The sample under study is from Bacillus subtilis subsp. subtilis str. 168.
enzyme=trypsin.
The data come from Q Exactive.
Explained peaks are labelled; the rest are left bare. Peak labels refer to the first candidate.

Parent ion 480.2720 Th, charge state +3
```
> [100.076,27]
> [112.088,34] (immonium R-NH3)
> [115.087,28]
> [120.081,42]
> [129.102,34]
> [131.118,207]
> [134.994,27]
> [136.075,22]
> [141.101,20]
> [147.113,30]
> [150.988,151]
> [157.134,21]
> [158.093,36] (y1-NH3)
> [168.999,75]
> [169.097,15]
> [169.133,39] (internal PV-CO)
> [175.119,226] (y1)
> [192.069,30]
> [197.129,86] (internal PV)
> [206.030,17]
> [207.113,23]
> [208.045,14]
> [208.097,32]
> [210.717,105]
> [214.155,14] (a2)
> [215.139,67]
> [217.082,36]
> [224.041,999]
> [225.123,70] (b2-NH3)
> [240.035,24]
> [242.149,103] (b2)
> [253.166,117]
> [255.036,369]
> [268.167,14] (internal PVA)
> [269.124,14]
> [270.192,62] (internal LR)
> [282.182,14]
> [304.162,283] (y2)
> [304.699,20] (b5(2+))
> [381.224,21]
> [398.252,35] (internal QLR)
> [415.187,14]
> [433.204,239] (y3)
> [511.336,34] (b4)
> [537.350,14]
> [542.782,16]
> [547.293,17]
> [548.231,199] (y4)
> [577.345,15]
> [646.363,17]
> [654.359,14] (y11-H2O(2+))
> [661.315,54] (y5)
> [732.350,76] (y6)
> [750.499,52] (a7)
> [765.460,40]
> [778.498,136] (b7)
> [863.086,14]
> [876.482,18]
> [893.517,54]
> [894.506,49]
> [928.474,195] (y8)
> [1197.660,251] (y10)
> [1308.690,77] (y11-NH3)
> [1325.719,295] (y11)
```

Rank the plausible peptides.
IQLRPVAIDEER (almost certain, 99%)

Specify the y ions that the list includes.
y1, y2, y3, y4, y5, y6, y8, y10 and y11.

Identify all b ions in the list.
b2, b4, b5 and b7.

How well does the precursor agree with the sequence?
With a calculated m/z of 480.2719, the error comes to +0.1 ppm.